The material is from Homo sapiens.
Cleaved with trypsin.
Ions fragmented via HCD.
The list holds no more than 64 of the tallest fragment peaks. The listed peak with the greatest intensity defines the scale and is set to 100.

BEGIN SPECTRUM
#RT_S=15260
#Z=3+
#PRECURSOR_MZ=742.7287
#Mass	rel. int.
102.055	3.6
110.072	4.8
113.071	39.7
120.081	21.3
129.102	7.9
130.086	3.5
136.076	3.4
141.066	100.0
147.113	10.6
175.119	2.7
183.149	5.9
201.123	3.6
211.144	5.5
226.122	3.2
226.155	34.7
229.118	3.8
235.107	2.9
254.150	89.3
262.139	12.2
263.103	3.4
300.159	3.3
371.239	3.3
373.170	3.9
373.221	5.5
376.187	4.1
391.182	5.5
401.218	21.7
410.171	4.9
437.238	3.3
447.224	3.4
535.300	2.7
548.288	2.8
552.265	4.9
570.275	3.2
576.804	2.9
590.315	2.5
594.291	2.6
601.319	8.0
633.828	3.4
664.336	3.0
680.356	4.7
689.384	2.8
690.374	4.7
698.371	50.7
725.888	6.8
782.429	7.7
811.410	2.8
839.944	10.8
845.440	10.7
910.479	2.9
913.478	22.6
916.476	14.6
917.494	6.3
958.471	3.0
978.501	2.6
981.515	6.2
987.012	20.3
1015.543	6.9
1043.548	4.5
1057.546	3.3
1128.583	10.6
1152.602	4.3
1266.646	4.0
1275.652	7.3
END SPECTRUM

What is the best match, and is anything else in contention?
(carb)-PLFFDLALNHVAFPPLEDK
Confidence: 90%

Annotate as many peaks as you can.
E immonium (102.055); H immonium (110.072); a1 (113.071); F immonium (120.081); y1-H2O (129.102); y1-NH3 (130.086); b1 (141.066); y1 (147.113); internal PL-CO (183.149); internal DL-CO (201.123); internal PL (211.144); a2 (226.155); internal DL (229.118); internal FD-CO (235.107); b2 (254.150); y2 (262.139); internal FD (263.103); y3-H2O (373.170); a3 (373.221); internal FDL (376.187); y3 (391.182); b3 (401.218); internal FFD (410.171); internal PPLE (437.238); internal FDLA (447.224); b4 (548.288); internal PPLED (552.265); y10^2+ (576.804); y5 (601.319); y11^2+ (633.828); y6-H2O (680.356); y12^2+ (690.374); y6 (698.371); y13^2+ (725.888); y14^2+ (782.429); y15^2+ (839.944); y7 (845.440); y16^2+ (913.478); y8 (916.476); y17-NH3^2+ (978.501); y17^2+ (987.012); y9 (1015.543); y18^2+ (1043.548); y10 (1152.602); y11 (1266.646)